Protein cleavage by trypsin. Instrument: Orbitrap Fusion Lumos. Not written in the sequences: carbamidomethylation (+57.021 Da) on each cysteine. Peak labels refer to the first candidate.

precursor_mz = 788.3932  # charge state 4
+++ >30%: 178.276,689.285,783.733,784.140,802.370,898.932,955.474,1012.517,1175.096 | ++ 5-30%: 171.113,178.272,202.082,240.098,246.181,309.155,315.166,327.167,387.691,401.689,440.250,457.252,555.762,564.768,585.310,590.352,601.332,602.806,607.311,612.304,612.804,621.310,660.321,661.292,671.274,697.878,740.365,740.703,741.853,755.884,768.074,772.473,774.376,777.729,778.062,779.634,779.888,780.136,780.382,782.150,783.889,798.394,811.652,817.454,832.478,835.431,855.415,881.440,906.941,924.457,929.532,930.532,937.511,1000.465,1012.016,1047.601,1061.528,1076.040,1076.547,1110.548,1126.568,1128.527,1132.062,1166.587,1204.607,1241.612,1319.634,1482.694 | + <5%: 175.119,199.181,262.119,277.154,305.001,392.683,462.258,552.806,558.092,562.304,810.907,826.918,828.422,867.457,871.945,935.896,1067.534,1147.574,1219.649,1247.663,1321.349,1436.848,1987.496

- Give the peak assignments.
  y2 +VK (246.181) | y4 +SE (462.258) | y5 +K (590.352) | y7 +LE (832.478) | y10 +GEE (1147.574) | y11 +G (1204.607) | y11++ (602.806) | y12 +D (1319.634) | y12++ (660.321) | y13 +Y (1482.694) | y13++ (741.853) | y14++ +L (798.394) | y15++ +N (855.415) | y16++ +S (898.932) | y17++ +I (955.474) | y18++ +L (1012.016) | y19++ +Q (1076.040) | y20++ +T (1126.568) | y21++ +P (1175.096) | y21+++ (783.733) | y27+++ (1012.517) | b6 (689.285) | b7 +L (802.370) | b7++ (401.689) | b9 +PT (1000.465) | b10 +Q (1128.527) | b10++ (564.768) | b11 +L (1241.612) | b11++ (621.310) | y19-NH3++ (1067.534) | y21-NH3++ (1166.587) | b6-H2O (671.274) | b7-H2O++ (392.683) | b10-H2O++ (555.762) | b11-H2O++ (612.304) | a6 (661.292) | a7 (774.376) | precursor-H2O++++ (783.889) | precursor-NH3++++ (784.140) | internal NS (202.082) | internal LY (277.154) | internal PTQ-H2O (309.155) | internal NSL (315.166) | internal PTQ (327.167) | internal LPTQ (440.250) | b11-H2O++ M+1 (612.804) | y19++ M+1 (1076.547)

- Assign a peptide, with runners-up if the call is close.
  DRSENSLPTQLISNLYDGGEELEKSEVK (prob. 99%)